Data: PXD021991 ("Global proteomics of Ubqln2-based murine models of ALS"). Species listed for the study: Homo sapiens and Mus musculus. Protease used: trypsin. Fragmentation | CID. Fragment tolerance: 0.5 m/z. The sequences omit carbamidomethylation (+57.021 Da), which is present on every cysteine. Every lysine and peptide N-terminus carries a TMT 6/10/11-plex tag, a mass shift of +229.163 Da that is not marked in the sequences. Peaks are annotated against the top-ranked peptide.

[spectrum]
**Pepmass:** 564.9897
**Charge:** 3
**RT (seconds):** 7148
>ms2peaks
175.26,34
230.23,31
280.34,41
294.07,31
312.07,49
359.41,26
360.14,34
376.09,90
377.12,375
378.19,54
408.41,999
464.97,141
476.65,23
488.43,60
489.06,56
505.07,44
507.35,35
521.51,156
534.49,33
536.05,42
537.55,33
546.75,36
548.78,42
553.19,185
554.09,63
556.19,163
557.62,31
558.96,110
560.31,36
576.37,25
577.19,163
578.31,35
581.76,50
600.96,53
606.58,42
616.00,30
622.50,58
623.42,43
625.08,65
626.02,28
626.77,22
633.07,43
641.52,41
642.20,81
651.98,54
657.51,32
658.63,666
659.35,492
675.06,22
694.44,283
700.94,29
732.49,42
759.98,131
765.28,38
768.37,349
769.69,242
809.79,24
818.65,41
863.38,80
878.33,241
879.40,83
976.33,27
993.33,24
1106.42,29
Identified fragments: 175.26 = y1 +R, 377.12 = y3 +AM, 765.28 = y6 +ICD, 878.33 = y7 +L, 993.33 = y8 +D, 1106.42 = y9 +L, 408.41 = b3^2 +KLD, 464.97 = b4^2 +L, 521.51 = b5^2 +I, 658.63 = b7^2 +CD, 694.44 = b8^2 +A, 759.98 = b9^2 +M, 360.14 = y3-NH3, 558.96 = precursor-H2O^3, 378.19 = y3 iso1, 879.40 = y7 iso1
Suggested sequence: KLDLICDAMR
Confidence: secure, 99%
Modifications: only the fixed ones | Precursor mass error: +0.3 ppm | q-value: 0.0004 | Source protein: Elongator complex protein 1 (Elp1, Q7TT37)